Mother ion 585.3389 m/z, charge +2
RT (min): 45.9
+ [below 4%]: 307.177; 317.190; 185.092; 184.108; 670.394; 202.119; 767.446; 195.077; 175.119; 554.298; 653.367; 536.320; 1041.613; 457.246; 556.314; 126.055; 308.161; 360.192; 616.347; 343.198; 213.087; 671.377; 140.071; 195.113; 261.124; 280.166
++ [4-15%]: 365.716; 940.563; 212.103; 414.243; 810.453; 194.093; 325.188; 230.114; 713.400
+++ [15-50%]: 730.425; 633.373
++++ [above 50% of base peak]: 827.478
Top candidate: QTIPPPYVVR (99%)
Modified residues: none; Formula: C55H88N14O14; Calculated mass: 1168.6604 Da; Precursor mass error: +2.4 ppm; Explained intensity: 89%; Backbone bonds with an ion: 7 of 9; Taxon: Homo sapiens; Residues whose order the peaks leave open: Y7-V9
What each peak is: 175.119 y1, 195.113 internal PP, 202.119 a2, 212.103 b2-H2O, 213.087 b2-NH3, 230.114 b2, 261.124 internal PY, 317.190 y5++, 325.188 b3-H2O, 343.198 b3, 360.192 internal PYV, 365.716 y6++, 414.243 y7++, 457.246 internal PPYV, 536.320 y4, 554.298 internal PPPYV, 556.314 internal PPYVV, 616.347 b6-H2O, 633.373 y5, 653.367 internal PPPYVV, 713.400 y6-NH3, 730.425 y6, 810.453 y7-NH3, 827.478 y7, 940.563 y8, 1041.613 y9

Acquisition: Sample: Homo sapiens. The peptides were not produced by a protease digestion step. What were the spectra measured on? Orbitrap Fusion.